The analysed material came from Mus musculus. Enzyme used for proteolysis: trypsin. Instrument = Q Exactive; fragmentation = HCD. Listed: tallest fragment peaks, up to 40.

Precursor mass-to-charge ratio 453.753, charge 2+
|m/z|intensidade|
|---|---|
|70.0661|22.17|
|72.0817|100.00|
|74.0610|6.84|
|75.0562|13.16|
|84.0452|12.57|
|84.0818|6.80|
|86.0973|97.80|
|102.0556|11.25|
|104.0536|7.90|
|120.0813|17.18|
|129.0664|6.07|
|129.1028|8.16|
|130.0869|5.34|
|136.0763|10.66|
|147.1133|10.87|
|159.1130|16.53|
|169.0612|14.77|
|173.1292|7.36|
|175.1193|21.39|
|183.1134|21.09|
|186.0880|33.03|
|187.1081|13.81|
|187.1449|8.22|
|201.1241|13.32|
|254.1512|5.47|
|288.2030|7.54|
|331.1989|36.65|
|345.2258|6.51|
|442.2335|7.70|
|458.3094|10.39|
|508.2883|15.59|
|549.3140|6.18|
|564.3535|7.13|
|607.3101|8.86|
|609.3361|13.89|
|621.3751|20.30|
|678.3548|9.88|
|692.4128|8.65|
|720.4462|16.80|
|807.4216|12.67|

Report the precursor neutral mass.
The m/z less the proton mass (1.00728), all multiplied by 2, is 905.491 Da.

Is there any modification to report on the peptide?
None.

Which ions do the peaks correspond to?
{"147.11": "y1 +K", "331.20": "y3 +PS", "607.31": "y5 +FE", "807.42": "y7 +SL", "187.11": "b2 +VS", "129.10": "y1-H2O", "130.09": "y1-NH3", "442.23": "y4-H2O", "159.11": "a2", "173.13": "int SL-CO", "183.11": "int SL-H2O", "201.12": "int SL", "70.07": "immonium P", "72.08": "immonium V", "84.05": "immonium E-H2O", "84.08": "immonium K-NH3", "86.10": "immonium L/I", "102.06": "immonium E", "120.08": "immonium F"}

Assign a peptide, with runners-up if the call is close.
VSLFEPSK
Assignment confidence: 99%
Probable second peptide in the scan: GQVYILGR, 2+, precursor 453.27. Ions: y1 175.12, b2 186.09, y3 345.23, y4 458.31, y5 621.38, y6 720.45